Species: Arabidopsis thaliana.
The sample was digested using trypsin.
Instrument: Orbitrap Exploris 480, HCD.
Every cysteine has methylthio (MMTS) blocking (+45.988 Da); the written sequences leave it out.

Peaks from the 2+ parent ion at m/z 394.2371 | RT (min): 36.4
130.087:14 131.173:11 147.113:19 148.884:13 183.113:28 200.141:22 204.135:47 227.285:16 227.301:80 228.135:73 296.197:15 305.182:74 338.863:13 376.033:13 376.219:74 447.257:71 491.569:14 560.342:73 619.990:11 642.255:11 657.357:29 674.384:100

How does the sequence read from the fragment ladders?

The precursor m/z of 394.2371 at charge 2+ translates to a neutral mass of 786.460 Da.

y ions: C-terminus first, starting mass water plus a proton (19.018):
y1 147.113: +128.095 = K
y2 204.135: +57.022 = G
y3 305.182: +101.047 = T
y4 376.219: +71.037 = A
y5 447.257: +71.038 = A
y6 560.342: +113.085 = L/I
y7 674.384: +114.042 = N
MH+ minus the last y ion: 113.08 = L/I

It matches INLAATGK, which is 786.460 Da by calculation. These steps cannot tell L from I.

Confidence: 0.99
Labelled peaks: 130.087: y1-NH3; 147.113: y1; 200.141: a2; 204.135: y2; 228.135: b2; 305.182: y3; 376.219: y4; 447.257: y5; 560.342: y6; 657.357: y7-NH3; 674.384: y7